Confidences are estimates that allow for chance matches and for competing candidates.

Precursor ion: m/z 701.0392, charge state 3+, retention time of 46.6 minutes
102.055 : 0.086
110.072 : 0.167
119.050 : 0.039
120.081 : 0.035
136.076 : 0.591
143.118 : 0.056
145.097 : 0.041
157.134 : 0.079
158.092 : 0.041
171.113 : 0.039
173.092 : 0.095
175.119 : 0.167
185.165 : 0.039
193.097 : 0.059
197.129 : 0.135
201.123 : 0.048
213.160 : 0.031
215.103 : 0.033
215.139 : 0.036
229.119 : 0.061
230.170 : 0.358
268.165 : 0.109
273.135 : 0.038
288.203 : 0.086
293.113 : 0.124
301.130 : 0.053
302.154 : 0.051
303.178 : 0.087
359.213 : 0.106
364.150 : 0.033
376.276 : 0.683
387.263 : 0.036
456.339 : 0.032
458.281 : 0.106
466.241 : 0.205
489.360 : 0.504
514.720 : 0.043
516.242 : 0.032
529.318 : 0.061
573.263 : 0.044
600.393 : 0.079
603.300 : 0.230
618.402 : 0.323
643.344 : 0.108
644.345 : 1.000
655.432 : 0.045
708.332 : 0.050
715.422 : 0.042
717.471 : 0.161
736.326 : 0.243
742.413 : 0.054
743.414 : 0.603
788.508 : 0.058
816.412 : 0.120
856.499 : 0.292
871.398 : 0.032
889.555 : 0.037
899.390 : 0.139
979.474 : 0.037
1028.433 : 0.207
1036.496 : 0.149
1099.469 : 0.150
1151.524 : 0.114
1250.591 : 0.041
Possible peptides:
- RTEEGYYEAITAVELK[+229.1629] (0.99)
Explained intensity: 43%
Backbone bonds with an ion: 12 of 15
Protein: Titin (Ttn, A2ASS6)
Protein positions: 2010-2025
Protein's organism: Mus musculus
Stretches of unproven order: R1-E4
Peaks accounted for:
m/z 376.276: y1
m/z 489.360: y2
m/z 618.402: y3
m/z 717.471: y4
m/z 788.508: y5
m/z 889.555: y6
m/z 516.242: b4
m/z 573.263: b5
m/z 736.326: b6
m/z 899.390: b7
m/z 1028.433: b8
m/z 514.720: b8 2+
m/z 1099.469: b9
m/z 600.393: y3-H2O
m/z 708.332: a6
m/z 871.398: a7
m/z 364.150: internal YEA
m/z 102.055: immonium E
m/z 136.076: immonium Y
m/z 230.170: intact tag

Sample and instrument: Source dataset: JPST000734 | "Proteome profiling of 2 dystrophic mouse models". Sample: Mus musculus. The sample: strain: C57BL/6 background; material: tibialis anterior muscle; health: mixed: healthy and Duchenne muscular dystrophy models; multiplexed genotypes: wild type, mdx, mdx52 (3 mice each); fraction: IEF fraction 45. Protein cleavage by trypsin. Instrument used: Q Exactive. Fragmentation used: HCD.